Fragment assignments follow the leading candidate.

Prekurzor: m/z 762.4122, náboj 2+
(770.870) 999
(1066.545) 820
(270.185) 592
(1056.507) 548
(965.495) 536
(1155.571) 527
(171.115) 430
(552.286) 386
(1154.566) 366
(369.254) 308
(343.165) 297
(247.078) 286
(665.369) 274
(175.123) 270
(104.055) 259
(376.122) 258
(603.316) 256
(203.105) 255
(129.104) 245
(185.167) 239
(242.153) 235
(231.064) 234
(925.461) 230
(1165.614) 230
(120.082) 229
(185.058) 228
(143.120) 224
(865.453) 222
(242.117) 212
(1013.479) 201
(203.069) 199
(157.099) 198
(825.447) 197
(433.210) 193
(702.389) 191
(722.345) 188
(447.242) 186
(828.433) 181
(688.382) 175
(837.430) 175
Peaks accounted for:
ion	m/z
y1 +R	175.123
y8	925.461
y9 +M	1056.507
y10 +V	1155.571
b2 +GV	157.099
b3 +L	270.185
b4 +V	369.254
b8	828.433
a2	129.104
immonium M	104.055
Proposed sequence: GVLVVMNDEIHAAR (90%)
Modifications: none | Formula: C65H110N20O20S | Share of listed intensity explained: 27% | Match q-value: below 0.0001 | Observed mass: 1522.810 Da | Residues whose order the peaks leave open: G1-V2, N7-D8, E9-A13
Probably co-isolated: VAAEGMTYVAVDGNK (2+, m/z 762.88): b2 171.115, b3 242.153, y4 433.210, y6 603.316, y7 702.389, y8 865.453, y11 1154.566

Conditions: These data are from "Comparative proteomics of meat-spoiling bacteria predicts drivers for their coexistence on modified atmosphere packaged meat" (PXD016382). Sample conditions: material: bacterial cells; medium: meat simulation medium; time: exponential growth phase. Digestion enzyme: trypsin. Run on Q Exactive HF-X, fragmented with HCD.